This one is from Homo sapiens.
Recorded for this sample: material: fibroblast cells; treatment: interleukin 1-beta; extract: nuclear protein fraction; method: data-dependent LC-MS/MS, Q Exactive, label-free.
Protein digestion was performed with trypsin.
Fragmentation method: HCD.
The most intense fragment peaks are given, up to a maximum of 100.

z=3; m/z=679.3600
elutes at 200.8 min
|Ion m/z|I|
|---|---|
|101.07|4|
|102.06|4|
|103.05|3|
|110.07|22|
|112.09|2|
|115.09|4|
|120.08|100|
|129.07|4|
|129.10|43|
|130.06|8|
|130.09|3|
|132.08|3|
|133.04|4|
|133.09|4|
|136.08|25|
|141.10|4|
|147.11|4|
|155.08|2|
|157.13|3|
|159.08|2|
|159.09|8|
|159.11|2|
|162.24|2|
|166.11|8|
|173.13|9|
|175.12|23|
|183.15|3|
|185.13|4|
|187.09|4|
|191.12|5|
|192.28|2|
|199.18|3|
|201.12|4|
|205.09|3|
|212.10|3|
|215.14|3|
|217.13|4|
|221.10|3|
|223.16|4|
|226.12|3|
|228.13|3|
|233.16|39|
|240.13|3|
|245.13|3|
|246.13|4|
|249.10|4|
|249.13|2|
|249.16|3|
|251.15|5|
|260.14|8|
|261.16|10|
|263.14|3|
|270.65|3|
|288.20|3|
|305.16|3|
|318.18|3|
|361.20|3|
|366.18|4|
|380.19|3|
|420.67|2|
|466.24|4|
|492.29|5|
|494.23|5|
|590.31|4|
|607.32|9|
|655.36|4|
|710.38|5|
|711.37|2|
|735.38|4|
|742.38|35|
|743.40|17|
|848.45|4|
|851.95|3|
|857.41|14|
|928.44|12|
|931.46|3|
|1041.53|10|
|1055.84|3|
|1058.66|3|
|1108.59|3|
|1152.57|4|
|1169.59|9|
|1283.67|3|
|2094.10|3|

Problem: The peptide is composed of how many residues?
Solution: Residues: 18.

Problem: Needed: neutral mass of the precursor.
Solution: 2035.058 Da. Working: subtract the proton mass 1.00728 from the m/z, then multiply by 3.

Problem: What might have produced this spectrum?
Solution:
1) LFGAVEHLQLAN[Deamidated]SYGLFR: secure

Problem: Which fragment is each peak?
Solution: Imm-Q at 101.07 | Imm-E at 102.06 | Imm-H at 110.07 | Imm-R-NH3 at 112.09 | Imm-F at 120.08 | GA internal at 129.07 | Imm-Y at 136.08 | LA-CO internal at 157.13 | y1 at 175.12 | LA internal at 185.13 | FG internal at 205.09 | HL-CO internal at 223.16 | GAV internal at 228.13 | a2 at 233.16 | HL internal at 251.15 | b2 at 261.16 | y2-NH3 at 305.16 | b3 at 318.18 | VEH internal at 366.18 | EHL internal at 380.19 | y4 at 492.29 | y5 at 655.36 | y6 at 742.38 | y7 at 857.41 | y8 at 928.44 | b17²⁺ at 931.46 | y9 at 1041.53 | y10-NH3 at 1152.57 | y10 at 1169.59

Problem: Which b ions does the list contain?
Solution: b2, b3 and b17.

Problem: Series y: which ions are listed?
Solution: y1, y4, y5, y6, y7, y8, y9 and y10.